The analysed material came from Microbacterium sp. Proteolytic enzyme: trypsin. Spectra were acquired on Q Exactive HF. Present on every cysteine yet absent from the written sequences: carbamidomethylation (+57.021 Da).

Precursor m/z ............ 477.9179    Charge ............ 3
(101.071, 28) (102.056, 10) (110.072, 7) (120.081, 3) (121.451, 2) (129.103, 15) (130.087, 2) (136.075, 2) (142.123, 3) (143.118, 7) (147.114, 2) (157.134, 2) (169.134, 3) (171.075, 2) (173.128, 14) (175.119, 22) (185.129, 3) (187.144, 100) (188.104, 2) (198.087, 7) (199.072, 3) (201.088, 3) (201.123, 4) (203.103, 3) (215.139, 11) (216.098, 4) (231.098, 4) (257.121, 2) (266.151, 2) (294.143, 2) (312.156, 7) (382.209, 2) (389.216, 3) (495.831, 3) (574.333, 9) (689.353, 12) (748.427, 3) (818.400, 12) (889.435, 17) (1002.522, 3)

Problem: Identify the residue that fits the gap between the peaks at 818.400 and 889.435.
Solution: The difference is 71.035, which corresponds to alanine (A), residue mass 71.037.

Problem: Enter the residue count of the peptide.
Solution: 13 residues in total.

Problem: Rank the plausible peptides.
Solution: TLQSLAEDGKVDR (99%)

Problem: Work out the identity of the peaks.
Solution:
mz,ion
175.119,y1
389.216,y3
574.333,y5
689.353,y6
818.400,y7
889.435,y8
1002.522,y9
215.139,b2
187.144,a2
157.134,LA-CO internal
173.128,SL-CO internal
185.129,LA internal
188.104,QS-CO internal
198.087,QS-H2O internal
201.088,AE internal
201.123,SL internal
216.098,QS internal
101.071,immonium Q
102.056,immonium E

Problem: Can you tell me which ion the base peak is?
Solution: Ion: a2. m/z: 187.144. Corresponds to the first 2 residues (TL), charge 1+, minus CO.

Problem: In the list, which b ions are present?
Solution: b2.

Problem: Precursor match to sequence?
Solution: Calc. m/z 477.9195, error -3.2 ppm.